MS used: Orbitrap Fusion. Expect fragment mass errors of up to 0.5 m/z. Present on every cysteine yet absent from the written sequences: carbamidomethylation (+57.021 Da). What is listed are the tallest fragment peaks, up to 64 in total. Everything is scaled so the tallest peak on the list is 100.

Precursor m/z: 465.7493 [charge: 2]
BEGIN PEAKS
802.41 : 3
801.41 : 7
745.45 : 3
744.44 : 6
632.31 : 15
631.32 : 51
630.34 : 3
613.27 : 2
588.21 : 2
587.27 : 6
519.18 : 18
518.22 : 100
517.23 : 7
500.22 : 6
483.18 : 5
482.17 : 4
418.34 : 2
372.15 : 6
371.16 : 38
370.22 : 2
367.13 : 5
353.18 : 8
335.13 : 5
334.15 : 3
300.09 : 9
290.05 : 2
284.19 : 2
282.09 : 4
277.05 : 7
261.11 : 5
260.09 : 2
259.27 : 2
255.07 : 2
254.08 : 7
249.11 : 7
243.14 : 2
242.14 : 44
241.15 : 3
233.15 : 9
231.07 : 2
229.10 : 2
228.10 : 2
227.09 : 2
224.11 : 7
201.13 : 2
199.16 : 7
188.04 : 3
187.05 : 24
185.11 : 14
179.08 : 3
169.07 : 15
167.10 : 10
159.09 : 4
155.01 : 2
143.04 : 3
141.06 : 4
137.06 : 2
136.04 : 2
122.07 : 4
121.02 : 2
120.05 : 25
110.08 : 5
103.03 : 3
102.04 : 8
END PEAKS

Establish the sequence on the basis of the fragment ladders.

The precursor at m/z 465.7493 with charge 2+ has a neutral mass of 929.484 Da.

The y series is read from the C-terminus and starts from water plus a proton (19.018):
y? 185.11: +166.09 = an open gap
y? 242.14: +57.03 = G
y? 371.16: +129.02 = E
y? 518.22: +147.06 = F
y? 631.32: +113.10 = L/I
y? 744.44: +113.12 = L/I
y? 801.41: +56.97 = G
Last y ion to whole peptide (MH+): 129.08 = E

b series from the N-terminal end, starting value H+ (1.007):
b? 187.05: +186.04 = a gap that could be W, or A + D, or E + G, or S + V
b? 300.09: +113.04 = L/I

Putting the steps together: EGLLFEG<gap 166.09>. This is not a full sequence. Mass does not tell L from I, so L stands for either.

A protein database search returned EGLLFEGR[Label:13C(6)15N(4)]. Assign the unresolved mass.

Gap 166.09 -> R[Label:13C(6)15N(4)] (166.109)
Its calculated mass is 929.485 Da, and the precursor gives 929.484.

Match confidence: 99%
Labelled peaks: a1 at 102.04 | Imm-F at 120.05 | a2 at 159.09 | y1-H2O at 167.10 | b2-H2O at 169.07 | y1 at 185.11 | b2 at 187.05 | y2-H2O at 224.11 | y2 at 242.14 | b3-H2O at 282.09 | b3 at 300.09 | y3-H2O at 353.18 | y3 at 371.16 | y3 M+1 at 372.15 | y4-H2O at 500.22 | y4 at 518.22 | y4 M+1 at 519.18 | y5-H2O at 613.27 | y5 at 631.32 | y5 M+1 at 632.31 | y6 at 744.44 | y6 M+1 at 745.45 | y7 at 801.41 | y7 M+1 at 802.41